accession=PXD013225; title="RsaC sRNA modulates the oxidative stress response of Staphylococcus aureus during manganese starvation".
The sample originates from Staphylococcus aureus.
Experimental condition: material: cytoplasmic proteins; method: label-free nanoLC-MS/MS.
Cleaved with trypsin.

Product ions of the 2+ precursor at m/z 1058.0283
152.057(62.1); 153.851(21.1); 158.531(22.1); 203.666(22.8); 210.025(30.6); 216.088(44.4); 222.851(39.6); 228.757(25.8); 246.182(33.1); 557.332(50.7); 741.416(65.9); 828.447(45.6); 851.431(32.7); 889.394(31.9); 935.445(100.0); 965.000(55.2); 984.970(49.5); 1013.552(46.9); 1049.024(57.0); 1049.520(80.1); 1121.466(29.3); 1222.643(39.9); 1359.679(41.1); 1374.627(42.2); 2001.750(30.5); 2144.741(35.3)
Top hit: ADVQDLNHGTVHSPSPVDVK, 90%
Mods: none | Formula: C90H143N27O32 | Error: +1.3 ppm | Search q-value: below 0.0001 | Measured neutral mass: 2114.042 Da
Ions assigned: 246.182 -> y2; 557.332 -> y5; 741.416 -> y7; 828.447 -> y8; 1222.643 -> y12; 1359.679 -> y13; 851.431 -> y16(2+); 965.000 -> y18(2+); 1374.627 -> b13; 935.445 -> b18(2+); 984.970 -> b19(2+); 1049.024 -> precursor-H2O(2+); 1049.520 -> precursor-NH3(2+)